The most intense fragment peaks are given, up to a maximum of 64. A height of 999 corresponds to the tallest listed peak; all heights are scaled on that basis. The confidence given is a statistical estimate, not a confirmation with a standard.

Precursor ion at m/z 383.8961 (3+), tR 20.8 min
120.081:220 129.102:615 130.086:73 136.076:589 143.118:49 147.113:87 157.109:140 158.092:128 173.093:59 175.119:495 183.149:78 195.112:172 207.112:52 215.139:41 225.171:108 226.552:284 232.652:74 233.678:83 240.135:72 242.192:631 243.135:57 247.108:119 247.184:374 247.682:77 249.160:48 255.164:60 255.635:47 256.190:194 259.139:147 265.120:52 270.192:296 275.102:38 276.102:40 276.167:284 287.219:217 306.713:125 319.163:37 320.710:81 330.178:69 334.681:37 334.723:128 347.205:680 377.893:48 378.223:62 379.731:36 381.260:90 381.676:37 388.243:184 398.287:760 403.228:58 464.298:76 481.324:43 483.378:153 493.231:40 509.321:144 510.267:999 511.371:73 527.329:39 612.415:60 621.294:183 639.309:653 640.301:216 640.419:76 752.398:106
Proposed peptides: {"RIKIEYATR": 0.99}
Chemical formula: C51H88N16O14
Calculated monoisotopic mass: 1148.6666 Da
Precursor error: -0.1 ppm
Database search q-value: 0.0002
Protein: Protein translocase subunit SecY (secY, A0ABX5QRV1)
Organism: Fervidobacterium changbaicum
Annotated peaks: [(175.119, "y1"), (276.167, "y2"), (347.205, "y3"), (510.267, "y4"), (255.635, "y4++"), (639.309, "y5"), (752.398, "y6"), (270.192, "b2"), (398.287, "b3"), (511.371, "b4"), (256.190, "b4++"), (640.419, "b5"), (320.710, "b5++"), (157.109, "y1-H2O"), (158.092, "y1-NH3"), (259.139, "y2-NH3"), (330.178, "y3-NH3"), (621.294, "y5-H2O"), (381.260, "b3-NH3"), (247.184, "b4-H2O++"), (483.378, "a4"), (612.415, "a5"), (377.893, "prec-H2O+++"), (378.223, "prec-NH3+++"), (173.093, "internal AT"), (215.139, "internal IE-CO"), (243.135, "internal IE"), (136.076, "Imm-Y")]

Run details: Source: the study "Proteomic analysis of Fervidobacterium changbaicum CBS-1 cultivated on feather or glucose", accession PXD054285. In terms of species, the sample is from Fervidobacterium changbaicum. Comparative shotgun proteomics of the thermophilic bacterium Fervidobacterium changbaicum CBS-1 grown anaerobically on chicken feather or glucose as sole carbon source. Cellular proteome and exoproteome were analysed to find enzymes involved in feather keratin degradation. Experimental condition: strain: CBS-1; genome: CP026721. Proteins were subjected to digestion with trypsin. Instrument = Orbitrap Exploris 480.